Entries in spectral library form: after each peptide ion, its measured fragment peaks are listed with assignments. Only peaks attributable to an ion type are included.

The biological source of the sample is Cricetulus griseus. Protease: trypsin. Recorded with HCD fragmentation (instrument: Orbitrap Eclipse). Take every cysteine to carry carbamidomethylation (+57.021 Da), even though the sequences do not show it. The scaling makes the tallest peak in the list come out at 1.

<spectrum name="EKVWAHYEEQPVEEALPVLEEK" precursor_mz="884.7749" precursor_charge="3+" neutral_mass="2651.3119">
<mz_values>197.1284 211.1441 240.1339 439.2546 518.2816 586.7804 641.7950 650.7998 676.8721 699.3299 714.4022 748.8611 749.3616 751.3829 813.3844 827.4885 898.5207 913.4166 913.9251 1027.5708 1043.4973 1156.6049 1172.5382 1282.5819 1300.5930 1352.7133</mz_values>
<intensity_values>0.213 0.107 0.178 0.109 0.121 0.119 0.156 0.332 0.330 0.221 1.000 0.168 0.170 0.170 0.112 0.259 0.286 0.149 0.193 0.291 0.198 0.748 0.161 0.177 0.512 0.351</intensity_values>
<ion>"PV internal" "LP internal" "b_2-H2O" "PVLE internal" "y_4" "b_9²⁺" "b_10-H2O²⁺" "b_10²⁺" "y_12²⁺" "b_11²⁺" "y_6" "b_12²⁺" "b_12²⁺ isotope" "b_6" "b_13²⁺" "y_7" "y_8" "b_15²⁺" "b_15²⁺ isotope" "y_9" "b_8" "y_10" "b_9" "b_10-H2O" "b_10" "y_12"</ion>
</spectrum>
Estimated confidence: 0.99